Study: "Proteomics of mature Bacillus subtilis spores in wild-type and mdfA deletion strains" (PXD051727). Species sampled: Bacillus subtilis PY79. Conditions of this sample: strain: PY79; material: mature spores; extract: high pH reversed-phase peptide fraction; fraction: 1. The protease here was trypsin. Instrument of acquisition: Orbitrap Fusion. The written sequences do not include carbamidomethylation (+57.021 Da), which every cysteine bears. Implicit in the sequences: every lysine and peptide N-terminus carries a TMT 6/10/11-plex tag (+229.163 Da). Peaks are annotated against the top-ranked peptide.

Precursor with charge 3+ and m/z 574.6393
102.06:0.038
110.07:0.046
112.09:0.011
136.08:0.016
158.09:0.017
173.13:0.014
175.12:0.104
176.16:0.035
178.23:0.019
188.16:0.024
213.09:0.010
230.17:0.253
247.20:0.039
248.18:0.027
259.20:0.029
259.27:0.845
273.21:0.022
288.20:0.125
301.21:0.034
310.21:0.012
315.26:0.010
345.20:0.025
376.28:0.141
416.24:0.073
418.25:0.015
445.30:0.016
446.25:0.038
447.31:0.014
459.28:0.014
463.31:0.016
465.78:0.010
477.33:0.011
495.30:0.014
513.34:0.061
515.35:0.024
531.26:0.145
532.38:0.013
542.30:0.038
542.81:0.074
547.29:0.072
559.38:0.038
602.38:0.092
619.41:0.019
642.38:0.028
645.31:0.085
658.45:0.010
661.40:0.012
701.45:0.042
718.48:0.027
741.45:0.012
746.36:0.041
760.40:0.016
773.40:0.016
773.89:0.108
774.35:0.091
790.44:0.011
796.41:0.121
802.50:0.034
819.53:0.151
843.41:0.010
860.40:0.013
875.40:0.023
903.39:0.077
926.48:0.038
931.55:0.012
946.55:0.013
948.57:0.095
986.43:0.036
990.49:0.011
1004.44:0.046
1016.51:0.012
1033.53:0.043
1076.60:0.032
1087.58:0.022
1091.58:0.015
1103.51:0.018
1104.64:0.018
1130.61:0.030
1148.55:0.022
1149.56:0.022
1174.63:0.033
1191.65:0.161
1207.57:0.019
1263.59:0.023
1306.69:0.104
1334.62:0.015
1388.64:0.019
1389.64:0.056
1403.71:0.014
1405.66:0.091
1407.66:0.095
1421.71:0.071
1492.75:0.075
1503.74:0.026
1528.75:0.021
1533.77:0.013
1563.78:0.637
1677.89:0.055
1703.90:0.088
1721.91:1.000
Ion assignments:
175.12 y1
532.38 y2
619.41 y3
310.21 y3^2
718.48 y4
819.53 y5
948.57 y6
1191.65 y8
1306.69 y9
1421.71 y10
301.21 b1
416.24 b2
531.26 b3
645.31 b4
774.35 b5
903.39 b6
1004.44 b7
1103.51 b8
158.09 y1-NH3
515.35 y2-NH3
602.38 y3-NH3
701.45 y4-NH3
802.50 y5-NH3
931.55 y6-NH3
465.78 y6-H2O^2
1174.63 y8-NH3
1403.71 y10-H2O
986.43 b7-H2O
273.21 a1
746.36 a5
875.40 a6
1721.91 prec
102.06 imm E
112.09 imm R-NH3
230.17 intact tag
Leading candidate: ADDNEETVSKR
Reliability: 99%
Formula: C65[13C]8H122N18[15N]2O27 | Mass error: -2.1 ppm | Backbone bonds with an ion: 10 of 10 | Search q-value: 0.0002 | Organism: Bacillus subtilis | Order not fixed by the main ion series: none